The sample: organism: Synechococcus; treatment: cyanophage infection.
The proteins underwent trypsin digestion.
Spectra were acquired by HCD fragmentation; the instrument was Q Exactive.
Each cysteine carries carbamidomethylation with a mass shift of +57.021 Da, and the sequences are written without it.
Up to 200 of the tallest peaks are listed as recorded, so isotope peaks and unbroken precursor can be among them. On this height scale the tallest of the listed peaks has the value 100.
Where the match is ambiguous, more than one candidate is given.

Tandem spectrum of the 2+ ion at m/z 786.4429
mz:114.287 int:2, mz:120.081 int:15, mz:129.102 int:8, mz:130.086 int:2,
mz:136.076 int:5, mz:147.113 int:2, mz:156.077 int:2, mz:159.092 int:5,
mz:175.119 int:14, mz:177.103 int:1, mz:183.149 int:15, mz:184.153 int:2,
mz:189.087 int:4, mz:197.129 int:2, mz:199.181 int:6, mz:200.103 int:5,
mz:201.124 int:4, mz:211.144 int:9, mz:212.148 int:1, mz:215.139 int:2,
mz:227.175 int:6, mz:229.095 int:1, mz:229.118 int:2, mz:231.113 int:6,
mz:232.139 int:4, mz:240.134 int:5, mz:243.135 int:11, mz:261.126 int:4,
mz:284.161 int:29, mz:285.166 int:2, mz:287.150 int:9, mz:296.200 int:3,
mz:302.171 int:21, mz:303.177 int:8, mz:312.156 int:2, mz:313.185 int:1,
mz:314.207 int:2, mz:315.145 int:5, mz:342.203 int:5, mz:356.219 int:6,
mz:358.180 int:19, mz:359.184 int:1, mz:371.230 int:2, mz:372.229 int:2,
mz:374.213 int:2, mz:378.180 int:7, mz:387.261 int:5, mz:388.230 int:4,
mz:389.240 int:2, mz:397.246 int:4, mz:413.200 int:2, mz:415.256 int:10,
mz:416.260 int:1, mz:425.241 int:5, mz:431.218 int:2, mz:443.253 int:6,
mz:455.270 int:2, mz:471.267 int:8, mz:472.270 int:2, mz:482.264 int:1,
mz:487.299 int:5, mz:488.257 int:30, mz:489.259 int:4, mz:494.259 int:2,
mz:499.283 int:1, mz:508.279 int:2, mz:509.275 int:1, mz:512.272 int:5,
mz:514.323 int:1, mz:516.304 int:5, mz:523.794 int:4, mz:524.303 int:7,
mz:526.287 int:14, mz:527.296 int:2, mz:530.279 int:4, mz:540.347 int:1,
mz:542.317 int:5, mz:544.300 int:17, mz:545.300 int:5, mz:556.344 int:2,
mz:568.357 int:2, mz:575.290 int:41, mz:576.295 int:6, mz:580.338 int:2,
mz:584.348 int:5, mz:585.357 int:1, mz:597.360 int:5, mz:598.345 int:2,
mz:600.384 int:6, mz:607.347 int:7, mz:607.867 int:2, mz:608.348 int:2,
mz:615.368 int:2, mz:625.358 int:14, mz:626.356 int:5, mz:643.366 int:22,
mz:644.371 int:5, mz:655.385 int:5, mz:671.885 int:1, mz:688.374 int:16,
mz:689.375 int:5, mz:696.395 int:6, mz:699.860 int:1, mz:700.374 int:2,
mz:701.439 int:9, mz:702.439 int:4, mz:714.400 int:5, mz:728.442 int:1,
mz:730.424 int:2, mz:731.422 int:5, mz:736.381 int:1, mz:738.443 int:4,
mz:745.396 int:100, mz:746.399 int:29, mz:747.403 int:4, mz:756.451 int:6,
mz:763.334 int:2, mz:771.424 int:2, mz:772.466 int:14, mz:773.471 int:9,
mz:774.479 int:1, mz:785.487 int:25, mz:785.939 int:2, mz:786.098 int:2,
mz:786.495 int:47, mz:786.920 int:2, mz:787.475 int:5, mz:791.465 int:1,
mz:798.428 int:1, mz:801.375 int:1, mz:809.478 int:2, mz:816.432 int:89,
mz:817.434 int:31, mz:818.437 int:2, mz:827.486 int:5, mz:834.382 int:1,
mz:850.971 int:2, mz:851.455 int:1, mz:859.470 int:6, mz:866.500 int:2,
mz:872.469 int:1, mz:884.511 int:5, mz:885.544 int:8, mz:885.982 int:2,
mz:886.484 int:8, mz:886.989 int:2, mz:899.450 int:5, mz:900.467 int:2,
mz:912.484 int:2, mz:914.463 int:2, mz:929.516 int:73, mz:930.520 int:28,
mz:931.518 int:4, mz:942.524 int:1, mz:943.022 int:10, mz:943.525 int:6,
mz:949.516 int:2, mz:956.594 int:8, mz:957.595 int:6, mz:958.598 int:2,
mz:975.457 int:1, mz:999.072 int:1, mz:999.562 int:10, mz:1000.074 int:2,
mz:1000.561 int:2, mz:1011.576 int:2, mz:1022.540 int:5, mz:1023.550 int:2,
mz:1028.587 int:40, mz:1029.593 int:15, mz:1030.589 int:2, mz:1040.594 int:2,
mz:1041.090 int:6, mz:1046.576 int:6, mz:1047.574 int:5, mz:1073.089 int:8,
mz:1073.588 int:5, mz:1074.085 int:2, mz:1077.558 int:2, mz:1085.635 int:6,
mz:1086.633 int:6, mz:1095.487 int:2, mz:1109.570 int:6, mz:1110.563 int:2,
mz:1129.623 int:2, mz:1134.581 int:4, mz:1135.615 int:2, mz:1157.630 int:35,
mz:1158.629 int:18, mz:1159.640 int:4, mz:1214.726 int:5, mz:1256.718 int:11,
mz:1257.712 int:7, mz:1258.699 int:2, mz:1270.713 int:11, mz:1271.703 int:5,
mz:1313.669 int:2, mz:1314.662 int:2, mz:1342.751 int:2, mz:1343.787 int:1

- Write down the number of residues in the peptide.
  15 residues.

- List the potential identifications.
  TSLLEVIAGLSGQQR
Assignment confidence: 99%
Other possibilities: none

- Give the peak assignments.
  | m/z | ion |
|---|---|
| 745.396 | y7 |
| 816.432 | y8 |
| 929.516 | y9 |
| 575.290 | y5 |
| 1028.587 | y10 |
| 1157.630 | y11 |
| 817.434 | y8 isotope |
| 488.257 | y4 |
| 746.399 | y7 isotope |
| 284.161 | b3-H2O |
| 930.520 | y9 isotope |
| 643.366 | b6 |
| 302.171 | b3 |
| 1158.629 | y11 isotope |
| 544.300 | b5 |
| 688.374 | y6 |
| 1029.593 | y10 isotope |
| 175.119 | y1 |
| 526.287 | b5-H2O |
| 625.358 | b6-H2O |
| 243.135 | internal LE |
| 1270.713 | y12 |
| 415.256 | b4 |
| 303.177 | b3 isotope |
| 356.219 | internal LLE |
| 576.295 | y5 isotope |
| 756.451 | b7 |
| 199.181 | internal LL-CO |
| 443.253 | internal SLLE |
| 227.175 | internal LL |
| 342.203 | internal LEV |
| 545.300 | b5 isotope |
| 516.304 | a5 |
| 884.511 | b9 |
| 387.261 | a4 |
| 626.356 | b6-H2O isotope |
| 644.371 | b6 isotope |
| 689.375 | y6 isotope |
| 827.486 | b8 |
| 1159.640 | y11 2nd isotope |
| 201.124 | internal SL |
| 397.246 | b4-H2O |
| 931.518 | y9 2nd isotope |
| 747.403 | y7 2nd isotope |
| 738.443 | b7-H2O |
| 189.087 | b2 |
| 489.259 | y4 isotope |
| 285.166 | y2-H2O |
| 912.484 | y9-NH3 |
| 527.296 | b5-H2O isotope |
| 615.368 | a6 |
| 229.118 | internal EV |
| 818.437 | y8 2nd isotope |
| 1030.589 | y10 2nd isotope |
| 215.139 | internal LE-CO |
| 314.207 | internal SLL |
| 809.478 | b8-H2O |
| 866.500 | b9-H2O |
| 798.428 | y8-H2O |
| 416.260 | b4 isotope |

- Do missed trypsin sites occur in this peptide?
  None.

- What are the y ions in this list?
  y1, y4, y5, y6, y7, y8, y9, y10, y11 and y12.